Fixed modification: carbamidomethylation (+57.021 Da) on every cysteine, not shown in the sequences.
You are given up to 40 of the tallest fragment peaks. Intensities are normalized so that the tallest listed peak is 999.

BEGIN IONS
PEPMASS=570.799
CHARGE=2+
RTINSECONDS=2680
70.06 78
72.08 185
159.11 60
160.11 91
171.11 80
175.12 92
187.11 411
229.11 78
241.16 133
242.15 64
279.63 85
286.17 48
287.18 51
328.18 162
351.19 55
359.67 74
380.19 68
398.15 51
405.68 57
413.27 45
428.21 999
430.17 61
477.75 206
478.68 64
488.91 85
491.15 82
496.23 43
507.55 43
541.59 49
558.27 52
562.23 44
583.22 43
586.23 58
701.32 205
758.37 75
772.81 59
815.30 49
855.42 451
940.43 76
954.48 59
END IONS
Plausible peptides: {"SVVPPLEEDR": 0.90}
Modified residues: none
Elemental formula: C49H81N13O18
Intensity explained: 56%
Backbone bonds with an ion: 4 of 9
Source protein: Probable histidine ammonia-lyase (hutH, I3RB43)
Position in protein: 489-498
Species: Haloferax mediterranei
Residues the ladder does not order: S1-V2, P5-D9
Marked peaks:
- immonium P, 70.06
- immonium V, 72.08
- a2+, 159.11
- y1+, 175.12
- b2+, 187.11
- b3+, 286.17
- y7++, 428.21
- y8++, 477.75
- y6+, 758.37
- y7+, 855.42
- y8+, 954.48

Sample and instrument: Sample species: Haloferax mediterranei ATCC 33500. Sample details: strain: R-4 (ATCC 33500); material: membrane fraction (detergent micelles); genotype: wild type; treatment: anaerobic with 50 mM nitrate (denitrifying); time: 6 days anaerobic incubation; medium: 20% salt water with 0.5% yeast extract; extract: Triton X-100 solubilised membrane proteins; method: reversed-phase peptide LC, positive ESI QTOF, Auto MS/MS. Proteins were proteolysed with trypsin. Peptide fragmentation: CID.